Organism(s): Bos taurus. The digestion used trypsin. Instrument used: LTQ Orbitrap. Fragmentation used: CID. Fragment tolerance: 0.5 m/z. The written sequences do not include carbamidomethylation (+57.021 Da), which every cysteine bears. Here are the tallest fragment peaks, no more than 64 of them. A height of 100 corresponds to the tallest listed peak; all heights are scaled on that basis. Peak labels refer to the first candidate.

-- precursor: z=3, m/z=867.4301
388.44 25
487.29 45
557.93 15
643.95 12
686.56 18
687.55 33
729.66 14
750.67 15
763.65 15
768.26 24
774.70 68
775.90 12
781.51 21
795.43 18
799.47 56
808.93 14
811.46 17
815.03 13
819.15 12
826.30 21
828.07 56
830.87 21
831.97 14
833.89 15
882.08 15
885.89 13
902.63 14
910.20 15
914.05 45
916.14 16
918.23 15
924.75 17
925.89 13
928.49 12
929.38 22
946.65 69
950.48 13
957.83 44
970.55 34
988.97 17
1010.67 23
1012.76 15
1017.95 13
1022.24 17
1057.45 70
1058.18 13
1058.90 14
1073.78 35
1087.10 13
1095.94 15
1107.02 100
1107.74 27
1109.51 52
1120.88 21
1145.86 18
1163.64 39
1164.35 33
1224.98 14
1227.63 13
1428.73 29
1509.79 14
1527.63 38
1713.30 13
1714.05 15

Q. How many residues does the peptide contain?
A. Residue count: 24.

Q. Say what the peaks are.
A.
388.44  y3
487.29  y4
687.55  y6
774.70  y7
1073.78  y10
828.07  y15^2
1120.88  y20^2
1164.35  y21^2
686.56  b7
799.47  b8
946.65  b9
1109.51  b10
1428.73  b13
1527.63  b14
1714.05  b16
914.05  b17^2
957.83  b18^2
1022.24  b19^2
1057.45  b20^2
1107.02  b21^2
1163.64  b22^2
1227.63  b23^2
781.51  b8-18
928.49  b9-18
1509.79  b14-18
775.90  y7 iso1

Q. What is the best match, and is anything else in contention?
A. ASDSPIDLFYGDFVGEISEAVIQK
Estimated probability: 99%

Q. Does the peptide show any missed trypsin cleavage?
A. Missed sites: 0.